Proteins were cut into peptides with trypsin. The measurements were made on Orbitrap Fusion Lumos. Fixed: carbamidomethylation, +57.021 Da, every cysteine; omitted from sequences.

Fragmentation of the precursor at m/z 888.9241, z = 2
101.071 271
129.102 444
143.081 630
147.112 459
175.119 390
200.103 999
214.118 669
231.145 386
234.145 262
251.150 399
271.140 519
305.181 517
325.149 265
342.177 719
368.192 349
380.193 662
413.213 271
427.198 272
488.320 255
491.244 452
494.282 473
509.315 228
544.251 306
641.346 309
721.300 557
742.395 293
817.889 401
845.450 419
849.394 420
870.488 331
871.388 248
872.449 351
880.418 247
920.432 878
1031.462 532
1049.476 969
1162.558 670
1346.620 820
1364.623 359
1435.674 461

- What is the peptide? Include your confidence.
  AAAQAW(+15.99)IEAKDDADASK
Chance of being right: 0.90

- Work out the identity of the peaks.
  101.07 imm. Q, 129.10 y1-H2O, 143.08 b2, 147.11 y1, 200.10 internal AQ, 214.12 b3, 234.15 y2, 271.14 internal AAQ, 305.18 y3, 325.15 b4-NH3, 342.18 b4, 413.21 b5, 491.24 y5, 721.30 y7, 817.89 y15++, 849.39 y8, 920.43 y9, 1031.46 y10-H2O, 1049.48 y10, 1162.56 y11, 1346.62 y12-H2O, 1364.62 y12, 1435.67 y13

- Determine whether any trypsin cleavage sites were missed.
  n = 1; after K10.

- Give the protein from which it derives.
  Pyruvate:ferredoxin (Flavodoxin) oxidoreductase (nifJ, A0A2M8TLQ2), residues 915 to 931.

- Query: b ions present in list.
  b2, b3, b4 and b5.

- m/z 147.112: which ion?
  m/z 147.112 is y1: the last residue (K), charge 1+.